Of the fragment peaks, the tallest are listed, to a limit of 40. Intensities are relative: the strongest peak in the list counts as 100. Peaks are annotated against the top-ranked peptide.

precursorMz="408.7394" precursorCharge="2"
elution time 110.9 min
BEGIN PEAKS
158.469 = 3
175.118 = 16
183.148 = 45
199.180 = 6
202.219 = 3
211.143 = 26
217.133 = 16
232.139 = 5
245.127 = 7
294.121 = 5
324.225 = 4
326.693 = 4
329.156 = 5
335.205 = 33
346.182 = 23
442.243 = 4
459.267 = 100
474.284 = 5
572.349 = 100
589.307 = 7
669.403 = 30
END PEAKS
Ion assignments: 175.118 y1 +R, 232.139 y2 +G, 346.182 y3 +N, 459.267 y4 +L, 572.349 y5 +L, 669.403 y6 +P, 335.205 y6 2+, 245.127 b2 +FP, 329.156 y3-NH3, 442.243 y4-NH3, 326.693 y6-NH3 2+, 217.133 a2, 183.148 int. PL-CO, 211.143 int. PL, 324.225 int. PLL
Assignment: FPLLNGR - very high, 99%
Chemical formula: C38H61N11O9
Calculated monoisotopic mass: 815.4654 Da
Mass error: -1.4 ppm
Intensity explained: 94%
Cleavages seen: 6 of 6
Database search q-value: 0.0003

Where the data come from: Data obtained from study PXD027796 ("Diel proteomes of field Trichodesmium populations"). Sample details: organism: Trichodesmium; material: colonies of mixed morphology; setting: open ocean surface, subtropical Atlantic; extract: SDS protein extract, tryptic digest. The digestion used trypsin. Run on Q Exactive HF.